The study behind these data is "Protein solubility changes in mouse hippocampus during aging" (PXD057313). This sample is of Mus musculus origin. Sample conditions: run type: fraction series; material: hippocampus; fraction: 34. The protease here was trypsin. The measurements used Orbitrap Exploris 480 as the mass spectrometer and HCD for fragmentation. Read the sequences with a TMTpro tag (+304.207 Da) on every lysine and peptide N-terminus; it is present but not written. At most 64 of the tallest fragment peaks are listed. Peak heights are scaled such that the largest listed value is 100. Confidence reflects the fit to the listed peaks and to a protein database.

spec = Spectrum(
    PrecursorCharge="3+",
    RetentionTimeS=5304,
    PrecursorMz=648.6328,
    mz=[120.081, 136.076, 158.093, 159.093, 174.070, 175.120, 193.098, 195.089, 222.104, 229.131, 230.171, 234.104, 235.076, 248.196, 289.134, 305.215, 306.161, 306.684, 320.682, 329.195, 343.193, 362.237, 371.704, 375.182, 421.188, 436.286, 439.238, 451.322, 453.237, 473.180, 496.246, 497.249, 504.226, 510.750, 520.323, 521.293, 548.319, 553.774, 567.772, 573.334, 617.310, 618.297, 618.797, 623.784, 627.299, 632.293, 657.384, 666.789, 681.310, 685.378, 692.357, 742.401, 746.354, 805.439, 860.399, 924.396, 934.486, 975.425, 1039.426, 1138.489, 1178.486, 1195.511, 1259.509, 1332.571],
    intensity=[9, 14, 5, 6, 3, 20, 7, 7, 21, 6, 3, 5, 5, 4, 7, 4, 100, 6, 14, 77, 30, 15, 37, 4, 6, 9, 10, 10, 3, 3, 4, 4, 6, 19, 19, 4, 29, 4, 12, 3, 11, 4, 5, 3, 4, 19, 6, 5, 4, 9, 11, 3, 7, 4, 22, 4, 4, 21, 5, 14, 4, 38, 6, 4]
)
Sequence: GWHGYDNELM[Oxidation]DMR - 99%
Precursor error: +7.1 ppm; Share of listed intensity explained: 68%; From protein: Glycerophosphocholine cholinephosphodiesterase ENPP6 (Enpp6, Q8BGN3); Protein's organism: Mus musculus; Observed mass: 1942.877 Da; Order taken from the database: L9-M10
Ion assignments: 175.120 = y1, 306.161 = y2, 421.188 = y3, 681.310 = y5, 924.396 = y7, 1039.426 = y8, 1259.509 = y10, 362.237 = b1, 548.319 = b2, 685.378 = b3, 343.193 = b3^2, 742.401 = b4, 371.704 = b4^2, 453.237 = b5^2, 510.750 = b6^2, 567.772 = b7^2, 632.293 = b8^2, 158.093 = y1-NH3, 289.134 = y2-NH3, 504.226 = y4-CH4SO, 617.310 = y5-CH4SO, 746.354 = y6-CH4SO, 860.399 = y7-CH4SO, 975.425 = y8-CH4SO, 1138.489 = y9-CH4SO, 1195.511 = y10-CH4SO, 1332.571 = y11-CH4SO, 623.784 = b8-NH3^2, 520.323 = a2, 657.384 = a3, 627.299 = precursor-CH4SO^3, 195.089 = HG internal, 473.180 = HGYD internal, 136.076 = imm(Y), 159.093 = imm(W), 305.215 = tag ion